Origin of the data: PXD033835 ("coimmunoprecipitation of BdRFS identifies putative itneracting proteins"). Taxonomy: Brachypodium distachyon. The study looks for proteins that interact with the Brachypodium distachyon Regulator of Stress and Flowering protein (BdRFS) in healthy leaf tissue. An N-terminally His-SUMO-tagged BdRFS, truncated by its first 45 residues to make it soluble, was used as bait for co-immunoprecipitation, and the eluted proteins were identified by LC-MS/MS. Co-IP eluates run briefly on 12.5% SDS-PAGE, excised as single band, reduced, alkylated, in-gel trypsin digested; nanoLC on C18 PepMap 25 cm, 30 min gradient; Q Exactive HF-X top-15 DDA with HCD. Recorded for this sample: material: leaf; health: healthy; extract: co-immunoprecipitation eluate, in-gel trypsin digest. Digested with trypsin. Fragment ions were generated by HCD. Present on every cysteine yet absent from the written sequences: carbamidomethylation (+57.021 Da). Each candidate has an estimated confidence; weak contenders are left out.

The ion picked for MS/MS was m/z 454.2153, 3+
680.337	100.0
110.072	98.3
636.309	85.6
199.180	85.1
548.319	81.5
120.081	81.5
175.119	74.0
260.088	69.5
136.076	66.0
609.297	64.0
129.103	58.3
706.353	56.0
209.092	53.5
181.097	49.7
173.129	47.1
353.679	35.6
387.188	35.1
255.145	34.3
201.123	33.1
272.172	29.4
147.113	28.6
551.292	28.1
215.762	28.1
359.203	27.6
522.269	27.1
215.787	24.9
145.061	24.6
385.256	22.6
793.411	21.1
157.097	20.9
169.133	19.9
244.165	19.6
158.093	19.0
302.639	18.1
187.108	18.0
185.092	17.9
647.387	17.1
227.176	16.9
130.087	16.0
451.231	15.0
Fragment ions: y1 +R 175.12; y3 +PS 359.20; y4 +Y 522.27; y6 +GG 636.31; y7^2 +H 387.19; y1-NH3 158.09; b2-H2O 209.09; immonium H 110.07; immonium F 120.08; immonium Y 136.08
What it could be:
- EPVDFHGGYPSR | 90%
Mods: none; Calculated monoisotopic mass: 1359.6208 Da; Share of listed intensity explained: 34%; Bond coverage: 5 of 11; Species: Brachypodium distachyon; Stretches of unproven order: E1-F5, P10-S11